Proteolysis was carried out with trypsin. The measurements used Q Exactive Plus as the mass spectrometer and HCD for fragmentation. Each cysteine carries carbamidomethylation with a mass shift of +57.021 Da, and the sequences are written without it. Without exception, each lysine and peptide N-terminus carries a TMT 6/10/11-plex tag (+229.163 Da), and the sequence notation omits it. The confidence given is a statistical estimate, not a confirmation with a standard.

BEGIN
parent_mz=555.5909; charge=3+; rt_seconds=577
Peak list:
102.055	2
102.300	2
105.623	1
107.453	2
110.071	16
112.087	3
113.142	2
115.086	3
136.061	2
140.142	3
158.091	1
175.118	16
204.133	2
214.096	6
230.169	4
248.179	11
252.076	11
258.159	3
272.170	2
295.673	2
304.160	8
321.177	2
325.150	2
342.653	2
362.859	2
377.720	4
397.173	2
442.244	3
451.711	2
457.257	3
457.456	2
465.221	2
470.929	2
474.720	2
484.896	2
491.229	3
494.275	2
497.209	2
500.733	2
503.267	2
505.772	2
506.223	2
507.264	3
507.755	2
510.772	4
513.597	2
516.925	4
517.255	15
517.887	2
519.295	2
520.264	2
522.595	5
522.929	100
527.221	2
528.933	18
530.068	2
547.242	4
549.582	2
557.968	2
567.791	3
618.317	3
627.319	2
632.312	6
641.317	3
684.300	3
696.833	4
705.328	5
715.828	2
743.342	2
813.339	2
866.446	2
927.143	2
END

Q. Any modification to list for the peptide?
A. Yes, the following: phosphorylation on S4.

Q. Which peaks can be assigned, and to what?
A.
- y1, 175.118
- y2, 304.160
- y4, 547.242
- y5, 684.300
- y5^2, 342.653
- y6, 813.339
- b2^2, 258.159
- b6^2, 491.229
- y1-17, 158.091
- b4-98^2, 321.177
- b5-98^2, 377.720
- b6-98^2, 442.244
- b7-98^2, 510.772
- b8-98^2, 567.791
- b9-98^2, 632.312
- b10-98^2, 696.833
- parent-98^3, 522.929
- parent-18^3, 549.582
- imm(E), 102.055
- imm(H), 110.071
- imm(R-17), 112.087
- cleaved tag, 230.169

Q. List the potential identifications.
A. ERGS(+79.97)LEHNEER (0.99)

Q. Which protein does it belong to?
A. Uncharacterized protein ccdc136b isoform X1 (ccdc136b, A0A8M2BBU7), residues 39 to 49.

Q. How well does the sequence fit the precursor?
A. The m/z should be 555.5912 in theory, so the error is -0.6 ppm.